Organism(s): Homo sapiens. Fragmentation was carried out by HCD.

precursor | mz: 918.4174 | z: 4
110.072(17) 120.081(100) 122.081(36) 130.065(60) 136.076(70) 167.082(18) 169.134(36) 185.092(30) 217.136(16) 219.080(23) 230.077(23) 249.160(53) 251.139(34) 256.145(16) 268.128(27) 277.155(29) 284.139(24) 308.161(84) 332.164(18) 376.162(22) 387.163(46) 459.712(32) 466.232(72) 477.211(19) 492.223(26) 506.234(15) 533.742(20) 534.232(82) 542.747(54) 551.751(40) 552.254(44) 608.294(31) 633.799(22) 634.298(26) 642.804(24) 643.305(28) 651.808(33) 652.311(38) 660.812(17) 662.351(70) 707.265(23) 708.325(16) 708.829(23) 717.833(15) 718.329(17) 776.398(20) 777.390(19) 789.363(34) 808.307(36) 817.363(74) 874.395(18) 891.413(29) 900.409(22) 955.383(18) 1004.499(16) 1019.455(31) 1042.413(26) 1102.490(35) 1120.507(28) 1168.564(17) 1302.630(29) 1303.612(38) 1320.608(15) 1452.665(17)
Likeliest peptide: DRDFPWTTTLSMLYIDNPVGTGFSFTDDTHGY isolated at M+1
P(correct): 75%
Runners-up: DRDFPWTTTLSMLYIDN(deam)PVGTGFSFTDDTHGY (prob. 15%)
Taxon: Homo sapiens
Observed mass: 3669.640 Da (M+1 peak)
Fragment annotation for the leading candidate: 376.162 (y3) | 477.211 (y4) | 707.265 (y6) | 808.307 (y7) | 955.383 (y8) | 1042.413 (y9) | 387.163 (b3) | 534.232 (b4) | 817.363 (b6) | 459.712 (b7 2+) | 1019.455 (b8) | 1120.507 (b9) | 1320.608 (b11) | 660.812 (b11 2+) | 900.409 (b7-H2O) | 1102.490 (b9-H2O) | 551.751 (b9-H2O 2+) | 608.294 (b10-H2O 2+) | 1302.630 (b11-H2O) | 1303.612 (b11-NH3) | 651.808 (b11-H2O 2+) | 652.311 (b11-NH3 2+) | 717.833 (b12-NH3 2+) | 506.234 (a4) | 789.363 (a6) | 219.080 (internal-SM) | 230.077 (internal-DN) | 249.160 (internal-LY-CO) | 256.145 (internal-PW-CO) | 277.155 (internal-LY) | 284.139 (internal-PW) | 332.164 (internal-LSM) | 110.072 (imm. H) | 120.081 (imm. F) | 136.076 (imm. Y) | 552.254 (b9-H2O 2+ isotope) | 718.329 (b12-NH3 2+ isotope)